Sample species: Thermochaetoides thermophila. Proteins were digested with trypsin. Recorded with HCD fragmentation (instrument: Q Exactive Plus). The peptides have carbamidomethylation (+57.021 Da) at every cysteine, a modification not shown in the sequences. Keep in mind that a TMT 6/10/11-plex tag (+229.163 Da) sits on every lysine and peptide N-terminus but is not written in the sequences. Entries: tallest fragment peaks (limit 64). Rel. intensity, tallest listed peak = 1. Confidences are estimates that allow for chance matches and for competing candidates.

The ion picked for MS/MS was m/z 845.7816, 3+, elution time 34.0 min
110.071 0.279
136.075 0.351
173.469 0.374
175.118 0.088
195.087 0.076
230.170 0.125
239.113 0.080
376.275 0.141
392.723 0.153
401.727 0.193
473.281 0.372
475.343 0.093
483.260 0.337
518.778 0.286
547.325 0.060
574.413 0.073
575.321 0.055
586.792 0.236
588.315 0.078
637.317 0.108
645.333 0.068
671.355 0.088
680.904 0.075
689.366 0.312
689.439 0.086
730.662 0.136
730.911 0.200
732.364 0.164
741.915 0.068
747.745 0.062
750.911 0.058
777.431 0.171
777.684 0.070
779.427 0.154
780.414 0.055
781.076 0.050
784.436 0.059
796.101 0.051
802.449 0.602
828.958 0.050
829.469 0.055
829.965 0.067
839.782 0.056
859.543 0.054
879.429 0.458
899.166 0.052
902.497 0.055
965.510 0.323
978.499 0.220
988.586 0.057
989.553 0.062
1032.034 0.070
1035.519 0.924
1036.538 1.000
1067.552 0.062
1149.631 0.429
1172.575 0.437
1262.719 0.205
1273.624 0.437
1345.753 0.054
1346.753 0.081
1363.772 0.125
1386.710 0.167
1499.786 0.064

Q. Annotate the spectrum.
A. y1+ = 175.118, y4+ = 473.281, y6+ = 645.333, y7+ = 732.364, y8+ = 879.429, y9+ = 978.499, y10+ = 1035.519, y11+ = 1172.575, y11++ = 586.792, y12+ = 1273.624, y12++ = 637.317, y13+ = 1386.710, y14+ = 1499.786, b4+ = 588.315, b5+ = 689.366, b6+ = 802.449, b7+ = 965.510, b8+ = 1036.538, b9+ = 1149.631, b10+ = 1262.719, b11+ = 1363.772, b12++ = 750.911, b13++ = 779.427, b14++ = 828.958, b15++ = 902.497, b18++ = 1032.034, b19++ = 1067.552, b5-H2O+ = 671.355, b6-H2O+ = 784.436, b11-H2O+ = 1345.753, b12-H2O++ = 741.915, precursor-H2O+++ = 839.782, internal-HG = 195.087, internal-TH = 239.113, H immonium = 110.071, Y immonium = 136.075, whole tag = 230.170, b11-H2O+ isotope = 1346.753

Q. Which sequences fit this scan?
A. EGATTIYALITHGVFSGDAINR
Confidence: very high
Could also be: none